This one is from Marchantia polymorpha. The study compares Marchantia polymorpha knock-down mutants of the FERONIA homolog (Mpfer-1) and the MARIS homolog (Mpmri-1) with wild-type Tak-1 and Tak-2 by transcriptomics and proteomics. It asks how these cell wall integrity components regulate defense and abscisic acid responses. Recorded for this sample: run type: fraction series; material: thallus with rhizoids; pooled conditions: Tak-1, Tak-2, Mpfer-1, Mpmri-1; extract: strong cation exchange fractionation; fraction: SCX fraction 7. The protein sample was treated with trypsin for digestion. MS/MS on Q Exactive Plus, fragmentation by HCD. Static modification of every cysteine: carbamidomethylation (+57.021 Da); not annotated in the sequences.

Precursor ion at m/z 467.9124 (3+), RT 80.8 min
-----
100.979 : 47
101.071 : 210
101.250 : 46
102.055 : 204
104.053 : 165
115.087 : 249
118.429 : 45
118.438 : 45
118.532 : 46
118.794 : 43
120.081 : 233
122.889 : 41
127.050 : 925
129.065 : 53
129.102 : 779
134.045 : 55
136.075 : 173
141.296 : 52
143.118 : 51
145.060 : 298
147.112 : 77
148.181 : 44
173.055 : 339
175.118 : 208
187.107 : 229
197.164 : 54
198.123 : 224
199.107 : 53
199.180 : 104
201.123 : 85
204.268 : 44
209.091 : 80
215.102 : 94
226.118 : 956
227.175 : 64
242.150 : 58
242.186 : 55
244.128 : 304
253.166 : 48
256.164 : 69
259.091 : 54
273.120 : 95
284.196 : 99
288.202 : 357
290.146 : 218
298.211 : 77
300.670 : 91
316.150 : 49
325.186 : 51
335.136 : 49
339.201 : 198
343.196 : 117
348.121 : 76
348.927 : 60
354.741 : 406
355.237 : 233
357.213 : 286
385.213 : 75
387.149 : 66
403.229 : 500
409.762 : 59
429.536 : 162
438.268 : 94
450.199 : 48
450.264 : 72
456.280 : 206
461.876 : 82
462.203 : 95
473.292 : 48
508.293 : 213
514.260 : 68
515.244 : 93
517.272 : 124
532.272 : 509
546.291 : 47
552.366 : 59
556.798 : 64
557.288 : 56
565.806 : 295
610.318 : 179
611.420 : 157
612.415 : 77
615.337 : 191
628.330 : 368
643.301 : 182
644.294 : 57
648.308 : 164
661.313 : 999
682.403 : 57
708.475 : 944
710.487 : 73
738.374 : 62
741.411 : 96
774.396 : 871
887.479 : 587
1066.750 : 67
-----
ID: GDVDKLIEELRD
Conf.: high
Close rivals: none found
Formula: C59H100N16O23
Mass error: +0.5 ppm
Intensity explained: 43%
Cleavages seen: 10 of 11
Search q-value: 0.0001
Measured neutral mass: 1400.715 Da
Assigned peaks: 661.313 = y5+, 774.396 = y6+, 887.479 = y7+, 532.272 = y4+, 403.229 = y3+, 628.330 = b6+, 173.055 = b2+, 244.128 = a3+, 145.060 = a2+, 565.806 = y9++, 357.213 = DKL internal, 290.146 = y2+, 508.293 = y8++, 456.280 = VDKL internal, 102.055 = imm. E, 615.337 = y10++, 643.301 = y5-H2O+, 610.318 = b6-H2O+, 343.196 = VDK internal, 741.411 = b7+, 273.120 = y2-NH3+, 515.244 = b5+, 385.213 = y3-H2O+, 514.260 = y4-H2O+, 387.149 = b4+, 556.798 = b10++, 644.294 = y5-NH3+, 557.288 = y9-NH3++, 134.045 = y1+